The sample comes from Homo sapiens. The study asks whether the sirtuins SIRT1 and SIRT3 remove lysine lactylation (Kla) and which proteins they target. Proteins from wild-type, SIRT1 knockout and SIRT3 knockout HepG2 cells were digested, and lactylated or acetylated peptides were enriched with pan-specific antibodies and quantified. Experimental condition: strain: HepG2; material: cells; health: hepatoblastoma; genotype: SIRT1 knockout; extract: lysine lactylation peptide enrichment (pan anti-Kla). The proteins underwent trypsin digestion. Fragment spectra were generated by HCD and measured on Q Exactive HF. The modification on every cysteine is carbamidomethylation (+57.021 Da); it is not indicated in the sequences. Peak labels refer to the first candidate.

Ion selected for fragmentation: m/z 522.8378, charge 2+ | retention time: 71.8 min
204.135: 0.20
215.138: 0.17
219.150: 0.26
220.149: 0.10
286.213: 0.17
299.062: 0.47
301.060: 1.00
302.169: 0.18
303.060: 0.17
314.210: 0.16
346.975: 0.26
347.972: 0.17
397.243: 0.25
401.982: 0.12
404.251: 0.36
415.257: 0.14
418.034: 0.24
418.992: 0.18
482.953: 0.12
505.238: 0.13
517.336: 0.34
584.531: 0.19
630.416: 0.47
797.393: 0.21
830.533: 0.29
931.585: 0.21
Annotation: y2 at 204.135, b2 at 215.138, IIS internal at 314.210, b3-H2O at 397.243, y4 at 404.251, b3 at 415.257, y5 at 517.336, y6 at 630.416, y7 at 830.533, y8 at 931.585
Proposed peptide: ITK(+72.02)IISLGK, favoured
Measured neutral mass: 1043.661 Da